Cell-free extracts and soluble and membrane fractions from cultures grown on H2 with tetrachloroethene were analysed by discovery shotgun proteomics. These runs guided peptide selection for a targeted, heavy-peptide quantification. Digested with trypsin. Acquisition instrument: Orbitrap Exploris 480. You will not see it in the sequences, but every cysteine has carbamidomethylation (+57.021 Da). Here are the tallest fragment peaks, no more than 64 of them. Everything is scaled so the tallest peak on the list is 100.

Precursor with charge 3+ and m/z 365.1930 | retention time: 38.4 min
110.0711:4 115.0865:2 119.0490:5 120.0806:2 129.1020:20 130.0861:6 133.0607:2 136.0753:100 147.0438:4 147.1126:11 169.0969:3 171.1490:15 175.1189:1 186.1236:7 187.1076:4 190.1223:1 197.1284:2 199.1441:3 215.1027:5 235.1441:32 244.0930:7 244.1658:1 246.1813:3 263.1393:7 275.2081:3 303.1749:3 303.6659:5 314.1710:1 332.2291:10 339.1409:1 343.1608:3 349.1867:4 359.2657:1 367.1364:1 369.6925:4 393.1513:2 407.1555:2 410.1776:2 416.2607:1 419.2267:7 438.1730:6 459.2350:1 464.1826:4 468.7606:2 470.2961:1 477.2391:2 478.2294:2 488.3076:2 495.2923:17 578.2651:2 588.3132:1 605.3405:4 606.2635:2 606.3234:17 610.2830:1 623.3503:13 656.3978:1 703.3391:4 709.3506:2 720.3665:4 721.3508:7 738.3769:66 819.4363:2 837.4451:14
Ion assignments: 147.11 y1; 246.18 y2; 359.27 y3; 488.31 y4; 656.40 y6; 367.14 b4; 438.17 b5; 606.26 b7; 129.10 y1-H2O; 130.09 y1-NH3; 470.30 y4-H2O; 339.14 a4; 410.18 a5; 578.27 a7; 110.07 imm. H
Proposed peptide: GGDHAPAEIVK (prob. 0.90)
Theoretical neutral mass: 1092.5564 Da
Matched intensity: 13%
Precursor neutral mass: 1092.557 Da